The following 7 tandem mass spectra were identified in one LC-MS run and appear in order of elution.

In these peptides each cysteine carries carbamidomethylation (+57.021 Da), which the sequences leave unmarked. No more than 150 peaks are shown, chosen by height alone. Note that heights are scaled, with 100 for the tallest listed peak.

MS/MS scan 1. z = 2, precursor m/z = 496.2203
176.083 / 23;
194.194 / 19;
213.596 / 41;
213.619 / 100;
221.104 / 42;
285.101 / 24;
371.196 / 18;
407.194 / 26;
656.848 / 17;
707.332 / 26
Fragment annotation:
221.10 → b2-CH4SO
285.10 → b2
407.19 → y3
707.33 → y6
Putative peptide: M(ox)HTAQMEK
Confidence in the match: 90%
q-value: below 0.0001 | From protein: Small ribosomal subunit protein bS1 (rpsA, P9WH43) | Order not fixed by the main ion series: M1-H2, T3-Q5, M6-K8

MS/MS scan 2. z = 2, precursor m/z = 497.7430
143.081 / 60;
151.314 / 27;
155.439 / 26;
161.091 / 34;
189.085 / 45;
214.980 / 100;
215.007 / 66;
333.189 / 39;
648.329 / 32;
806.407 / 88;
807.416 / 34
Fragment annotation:
161.09 → a2
189.09 → b2
333.19 → y3
648.33 → y6
806.41 → y8
807.42 → y8 iso1
Putative peptide: STGTSEVASR
Confidence in the match: 90%
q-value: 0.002 | Order not fixed by the main ion series: S1-T2, G3-T4, S5-V7, A8-R10

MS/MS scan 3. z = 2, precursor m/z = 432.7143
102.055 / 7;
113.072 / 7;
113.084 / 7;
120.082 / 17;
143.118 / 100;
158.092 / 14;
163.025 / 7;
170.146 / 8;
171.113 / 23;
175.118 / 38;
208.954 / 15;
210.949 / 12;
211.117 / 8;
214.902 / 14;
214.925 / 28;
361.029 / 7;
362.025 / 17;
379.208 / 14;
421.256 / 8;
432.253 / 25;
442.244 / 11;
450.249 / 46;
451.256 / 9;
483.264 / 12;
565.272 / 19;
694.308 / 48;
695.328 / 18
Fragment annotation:
102.06 → imm E
120.08 → imm F
143.12 → a2
158.09 → y1-NH3
171.11 → b2
175.12 → y1
379.21 → y3
450.25 → y4
451.26 → y4 iso1
565.27 → y5
694.31 → y6
Putative peptide: AVEDAGFR
Confidence in the match: 99%
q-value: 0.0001 | From protein: Phenolphthiocerol/phthiocerol polyketide synthase subunit C (ppsC, P96202) | Order not fixed by the main ion series: A1-V2, G6-F7

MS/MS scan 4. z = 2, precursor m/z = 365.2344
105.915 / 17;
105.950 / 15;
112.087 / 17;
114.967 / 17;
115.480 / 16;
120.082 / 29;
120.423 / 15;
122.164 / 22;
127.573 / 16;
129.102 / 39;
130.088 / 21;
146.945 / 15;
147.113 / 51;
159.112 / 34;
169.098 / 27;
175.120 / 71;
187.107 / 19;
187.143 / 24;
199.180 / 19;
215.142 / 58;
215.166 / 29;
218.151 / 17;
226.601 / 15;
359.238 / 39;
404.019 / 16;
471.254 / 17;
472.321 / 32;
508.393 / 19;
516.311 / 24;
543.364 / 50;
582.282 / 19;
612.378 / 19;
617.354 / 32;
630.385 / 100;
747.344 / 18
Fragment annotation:
112.09 → imm R-NH3
159.11 → a2
169.10 → b2-H2O
175.12 → y1
187.11 → b2
359.24 → y3
472.32 → y4
543.36 → y5
612.38 → y6-H2O
630.39 → y6
Putative peptide: VSAILAR
Confidence in the match: 99%
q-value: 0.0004 | From protein: Lipoprotein LprN (lprN, I6Y3P1) | Order not fixed by the main ion series: L5-A6

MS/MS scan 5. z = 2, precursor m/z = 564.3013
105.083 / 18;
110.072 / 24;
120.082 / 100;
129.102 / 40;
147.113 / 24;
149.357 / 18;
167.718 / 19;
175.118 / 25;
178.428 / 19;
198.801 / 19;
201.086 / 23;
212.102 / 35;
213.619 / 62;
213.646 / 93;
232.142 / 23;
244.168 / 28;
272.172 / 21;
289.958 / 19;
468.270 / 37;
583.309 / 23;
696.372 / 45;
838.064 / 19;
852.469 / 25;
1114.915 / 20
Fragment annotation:
110.07 → imm H
120.08 → imm F
175.12 → y1
232.14 → y2
468.27 → y4
696.37 → y6
852.47 → y8
Putative peptide: AGFGVIDHVGR
Confidence in the match: 99%
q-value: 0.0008 | Order not fixed by the main ion series: A1-F3, G4-V5, I6-D7, H8-V9

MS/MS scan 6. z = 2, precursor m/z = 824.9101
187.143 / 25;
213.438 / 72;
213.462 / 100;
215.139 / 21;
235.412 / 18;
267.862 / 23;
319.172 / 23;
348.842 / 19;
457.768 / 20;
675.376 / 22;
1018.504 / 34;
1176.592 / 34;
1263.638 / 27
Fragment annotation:
187.14 → a2
215.14 → b2
319.17 → y3
675.38 → y7
1018.50 → y10
1176.59 → y12
1263.64 → y13
Putative peptide: ITGNSSADDIATLAGSR
Confidence in the match: 90%
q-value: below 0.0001 | From protein: Lipoprotein LprA (lprA, P9WK55) | Order not fixed by the main ion series: I1-T2, G3-N4, S6-A7, D8-I10, A11-A14, G15-R17

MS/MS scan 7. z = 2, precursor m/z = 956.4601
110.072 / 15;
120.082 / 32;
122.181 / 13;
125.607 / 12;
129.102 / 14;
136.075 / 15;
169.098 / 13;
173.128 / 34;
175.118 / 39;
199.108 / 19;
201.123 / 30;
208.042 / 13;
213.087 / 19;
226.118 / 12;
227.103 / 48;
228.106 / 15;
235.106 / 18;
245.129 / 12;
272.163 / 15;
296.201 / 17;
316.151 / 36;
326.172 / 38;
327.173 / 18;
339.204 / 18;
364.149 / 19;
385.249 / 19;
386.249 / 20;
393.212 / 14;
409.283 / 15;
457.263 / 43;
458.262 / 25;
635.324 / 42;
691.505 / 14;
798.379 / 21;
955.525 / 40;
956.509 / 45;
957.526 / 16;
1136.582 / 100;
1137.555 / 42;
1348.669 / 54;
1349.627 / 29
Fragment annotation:
120.08 → imm F
136.08 → imm Y
173.13 → a2
175.12 → y1
199.11 → internal TP
201.12 → b2
213.09 → internal PD
226.12 → internal PQ
245.13 → y2-NH3
316.15 → b3
339.20 → internal PQL
364.15 → internal DFT
635.32 → y5
798.38 → y6
1136.58 → y9
1348.67 → y11
Putative peptide: SIDFTPDPQLYPFESR
Confidence in the match: 90%
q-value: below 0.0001 | From protein: Haloalkane dehalogenase 2 (dhmA2, P9WMS1) | Order not fixed by the main ion series: S1-I2, F4-T5, P6-D7, P8-L10, P12-S15

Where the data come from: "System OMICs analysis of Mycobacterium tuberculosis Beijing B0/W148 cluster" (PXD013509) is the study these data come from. The sample is from Mycobacterium tuberculosis. Proteogenomic and multi-omics characterisation of Mycobacterium tuberculosis strain RUS_B0, a representative of the Beijing B0/W148 cluster, compared with reference strain H37Rv. Label-free proteomics of cultured cells was combined with genome and RNA-seq data to find expression differences, correct gene start sites and identify new genes; the H37Rv proteome came from a separate dataset. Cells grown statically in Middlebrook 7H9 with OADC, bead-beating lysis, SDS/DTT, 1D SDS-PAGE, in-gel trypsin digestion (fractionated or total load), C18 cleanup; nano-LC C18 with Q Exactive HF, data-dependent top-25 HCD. The sample: material: cells; medium: Middlebrook 7H9 with OADC; extract: whole-cell lysate, in-gel trypsin digest. Proteins were proteolysed with trypsin.